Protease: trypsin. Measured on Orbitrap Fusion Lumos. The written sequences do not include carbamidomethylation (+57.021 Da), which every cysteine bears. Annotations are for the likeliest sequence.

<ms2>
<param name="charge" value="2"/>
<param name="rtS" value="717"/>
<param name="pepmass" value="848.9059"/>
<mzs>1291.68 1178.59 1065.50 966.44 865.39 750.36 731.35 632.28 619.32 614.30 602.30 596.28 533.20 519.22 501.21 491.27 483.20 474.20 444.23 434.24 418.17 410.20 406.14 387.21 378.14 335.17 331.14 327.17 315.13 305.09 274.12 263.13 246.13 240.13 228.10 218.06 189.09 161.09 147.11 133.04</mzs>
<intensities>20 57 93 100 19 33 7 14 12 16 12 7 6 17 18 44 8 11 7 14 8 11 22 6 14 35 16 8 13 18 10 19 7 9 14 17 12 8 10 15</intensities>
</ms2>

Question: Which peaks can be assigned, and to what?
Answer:
133.04 → imm. C(cam)
147.11 → y1
161.09 → a2
189.09 → b2
218.06 → internal-GC
228.10 → b3-18
274.12 → internal-CL
305.09 → internal-SGC
331.14 → internal-GCL
335.17 → y3
378.14 → a4
387.21 → internal-CLL
406.14 → b4
418.17 → internal-SGCL
434.24 → y4
444.23 → internal-GCLL
491.27 → y5
501.21 → b5-18
519.22 → b5
602.30 → y6-17
614.30 → b6-18
619.32 → y6
750.36 → y7
865.39 → y8
966.44 → y9
1065.50 → y10
1178.59 → y11
1291.68 → y12

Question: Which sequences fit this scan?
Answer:
1. TSGCLLVTDMQGVGMK, confident

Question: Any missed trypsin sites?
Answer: There are none.